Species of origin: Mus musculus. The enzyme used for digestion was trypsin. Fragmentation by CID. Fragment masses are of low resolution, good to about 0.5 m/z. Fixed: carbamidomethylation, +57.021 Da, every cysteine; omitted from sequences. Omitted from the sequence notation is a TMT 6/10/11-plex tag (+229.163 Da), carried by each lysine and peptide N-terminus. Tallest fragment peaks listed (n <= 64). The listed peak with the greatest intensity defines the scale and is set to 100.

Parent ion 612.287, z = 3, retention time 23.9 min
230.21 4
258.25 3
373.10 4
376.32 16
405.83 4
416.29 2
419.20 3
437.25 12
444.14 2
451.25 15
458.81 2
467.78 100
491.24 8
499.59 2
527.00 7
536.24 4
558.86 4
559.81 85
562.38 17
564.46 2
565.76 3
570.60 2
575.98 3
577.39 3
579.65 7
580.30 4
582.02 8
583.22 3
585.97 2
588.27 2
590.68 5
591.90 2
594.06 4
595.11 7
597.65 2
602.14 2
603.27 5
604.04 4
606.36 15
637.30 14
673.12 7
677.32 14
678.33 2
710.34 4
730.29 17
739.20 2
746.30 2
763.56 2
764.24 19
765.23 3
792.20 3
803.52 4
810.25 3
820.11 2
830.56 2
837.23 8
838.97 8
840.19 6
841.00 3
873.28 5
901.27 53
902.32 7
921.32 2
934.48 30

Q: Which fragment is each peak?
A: {"y1 +K": 376.32, "y2 +D": 491.24, "y3 +A": 562.38, "y4 +D": 677.32, "y5 +C": 837.23, "y6 +P": 934.48, "y6 2+": 467.78, "y7 2+ +H": 536.24, "y10 2+ +TSC": 710.34, "b2 +GE": 416.29, "b5 +TSC": 764.24, "b6 +H": 901.27, "b6 2+": 451.25, "b9 2+ +PCD": 637.30, "b11 2+ +AD": 730.29, "p-H2O 3+": 606.36, "y4 isotope": 678.33, "b5 isotope": 765.23, "b6 isotope": 902.32}

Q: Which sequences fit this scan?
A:
* GETSCHPCDADK - confident

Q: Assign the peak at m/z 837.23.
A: m/z 837.23 is y5: the last 5 residues (CDADK), charge 1+.

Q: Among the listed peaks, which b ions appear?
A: b2, b5, b6, b9 and b11.